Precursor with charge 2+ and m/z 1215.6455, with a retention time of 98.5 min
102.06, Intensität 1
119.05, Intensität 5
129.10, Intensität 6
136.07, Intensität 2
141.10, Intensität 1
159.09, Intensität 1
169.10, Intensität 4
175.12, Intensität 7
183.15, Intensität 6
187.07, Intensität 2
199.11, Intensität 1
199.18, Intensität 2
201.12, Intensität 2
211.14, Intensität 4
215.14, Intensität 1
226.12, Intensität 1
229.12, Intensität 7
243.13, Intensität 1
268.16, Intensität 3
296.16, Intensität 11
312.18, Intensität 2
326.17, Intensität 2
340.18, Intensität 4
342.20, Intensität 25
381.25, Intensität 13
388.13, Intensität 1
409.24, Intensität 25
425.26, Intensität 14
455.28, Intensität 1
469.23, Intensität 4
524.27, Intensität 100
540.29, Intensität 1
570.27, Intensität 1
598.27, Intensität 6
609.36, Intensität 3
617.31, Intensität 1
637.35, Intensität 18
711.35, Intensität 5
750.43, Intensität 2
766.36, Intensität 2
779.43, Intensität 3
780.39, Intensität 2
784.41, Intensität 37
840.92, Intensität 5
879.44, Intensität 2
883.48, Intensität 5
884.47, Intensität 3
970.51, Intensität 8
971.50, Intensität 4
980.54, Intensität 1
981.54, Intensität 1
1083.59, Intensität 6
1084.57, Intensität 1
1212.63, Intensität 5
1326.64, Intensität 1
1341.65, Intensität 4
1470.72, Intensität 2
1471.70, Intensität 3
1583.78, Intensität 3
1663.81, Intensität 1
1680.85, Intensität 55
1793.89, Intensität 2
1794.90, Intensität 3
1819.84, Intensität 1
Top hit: [Gln->pyro-Glu]-QALLDLIPIEEELSVPFDLHR
Match confidence: almost certain
Alternatives: none
Mods: cyclisation to pyroglutamate on the N-terminus
Elemental formula: C112H176N26O34
Precursor error: -3.2 ppm
Residues the ladder does not order: Q1-L3, P8-I9, S14-V15, P16-F17
Peaks accounted for: b5 at 524.27, y14 at 1680.85, y6 at 784.41, int. LLD at 342.20, b4 at 409.24, b6 at 637.35, y3 at 425.26, a4 at 381.25, b3 at 296.16, y8 at 970.51, y1 at 175.12, int. LD at 229.12, y9 at 1083.59, int. PIEEE at 598.27, int. IP-CO at 183.15, y10 at 1212.63, int. PIEEEL at 711.35, y14 2+ at 840.92, int. PIE at 340.18, int. IP at 211.14, int. PIEE at 469.23, a3 at 268.16, a6 at 609.36, int. LS at 201.12, y12 at 1470.72, y2 at 312.18, b7 at 750.43, imm(E) at 102.06, y4 at 540.29, int. IE-CO at 215.14, int. LLDL at 455.28, int. IE at 243.13

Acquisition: Source organism: Drosophila melanogaster. Sample conditions: strain: w1118; material: ovary; genotype: wild type (control); time: 3-5 days old; treatment: Nxf3 immunoprecipitation; extract: anti-Nxf3 immunoprecipitate, on-bead trypsin digest. Cleavage enzyme: trypsin. Run on Q Exactive HF, fragmented with HCD.